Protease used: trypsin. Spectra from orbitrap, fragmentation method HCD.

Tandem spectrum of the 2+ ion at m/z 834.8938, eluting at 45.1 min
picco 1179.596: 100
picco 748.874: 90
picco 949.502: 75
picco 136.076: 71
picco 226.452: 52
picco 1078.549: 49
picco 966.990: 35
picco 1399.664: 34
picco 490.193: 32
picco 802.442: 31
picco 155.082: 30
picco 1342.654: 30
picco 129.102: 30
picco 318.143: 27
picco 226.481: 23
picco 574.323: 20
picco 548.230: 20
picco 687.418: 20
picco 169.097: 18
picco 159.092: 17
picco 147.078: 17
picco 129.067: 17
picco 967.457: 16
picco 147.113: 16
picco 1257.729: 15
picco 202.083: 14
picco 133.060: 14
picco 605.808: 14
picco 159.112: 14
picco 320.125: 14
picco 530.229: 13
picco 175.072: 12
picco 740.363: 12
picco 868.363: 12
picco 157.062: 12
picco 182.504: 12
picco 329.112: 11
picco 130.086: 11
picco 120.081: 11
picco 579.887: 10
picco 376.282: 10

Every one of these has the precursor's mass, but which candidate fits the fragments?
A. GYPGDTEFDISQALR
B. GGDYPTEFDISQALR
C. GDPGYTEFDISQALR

C. How many b and y ions does each candidate match? 8 for A, 7 for B and 10 for C.

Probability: 99%
Assigned peaks: 120.081 [Imm-F], 136.076 [Imm-Y], 155.082 [int. PG], 318.143 [int. PGY], 490.193 [b5], 548.230 [int. PGYTE], 574.323 [y5], 687.418 [y6], 740.363 [y13-NH3++], 748.874 [y13++], 802.442 [y7], 949.502 [y8], 1078.549 [y9], 1179.596 [y10], 1342.654 [y11], 1399.664 [y12]